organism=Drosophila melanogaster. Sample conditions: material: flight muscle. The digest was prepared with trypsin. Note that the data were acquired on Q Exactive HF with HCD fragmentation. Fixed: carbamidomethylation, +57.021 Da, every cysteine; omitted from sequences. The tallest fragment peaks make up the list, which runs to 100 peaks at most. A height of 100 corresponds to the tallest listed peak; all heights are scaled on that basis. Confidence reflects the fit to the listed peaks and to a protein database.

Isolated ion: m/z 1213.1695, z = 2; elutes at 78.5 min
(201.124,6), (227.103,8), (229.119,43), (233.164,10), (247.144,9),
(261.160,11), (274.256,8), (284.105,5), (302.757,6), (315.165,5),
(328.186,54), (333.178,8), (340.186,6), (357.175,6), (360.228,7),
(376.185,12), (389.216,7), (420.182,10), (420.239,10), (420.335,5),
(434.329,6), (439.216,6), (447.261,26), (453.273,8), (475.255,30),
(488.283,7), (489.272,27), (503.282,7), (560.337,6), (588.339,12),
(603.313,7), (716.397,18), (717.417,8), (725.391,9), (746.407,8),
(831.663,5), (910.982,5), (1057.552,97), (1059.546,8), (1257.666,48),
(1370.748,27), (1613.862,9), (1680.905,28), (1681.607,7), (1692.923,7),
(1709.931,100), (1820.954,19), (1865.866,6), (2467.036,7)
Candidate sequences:
#1 VEVFIQPEIISLPTNLEAVEGK	0.99
Mods: none; Elemental formula: C111H181N25O35; Precursor error: +3.8 ppm; Share of listed intensity explained: 82%; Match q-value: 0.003; Neutral mass: 2424.324 Da; Order not fixed by the main ion series: V1-E2, P7-I9, S11-L12, P13-N15, L16-E17, A18-V19, E20-K22
Matched peaks: y3 +EGK at 333.18 | y5 +AV at 503.28 | y10 at 1057.55 | y12 +SL at 1257.67 | y13 +I at 1370.75 | y16 +PEI at 1709.93 | b2 +VE at 229.12 | b3 +V at 328.19 | b4 +F at 475.26 | b5 +I at 588.34 | b6 +Q at 716.40 | b15 at 1680.91 | y3-H2O at 315.17 | y17-NH3 at 1820.95 | y17-NH3(2+) at 910.98 | a2 at 201.12 | a4 at 447.26 | int. PE at 227.10 | int. FI-CO at 233.16 | int. VF at 247.14 | int. FI at 261.16 | int. PEI at 340.19 | int. NLE at 357.18 | int. VFI at 360.23 | int. EVF at 376.19 | int. FIQ at 389.22 | int. PEII at 453.27 | int. VFIQ at 488.28 | int. EVFI at 489.27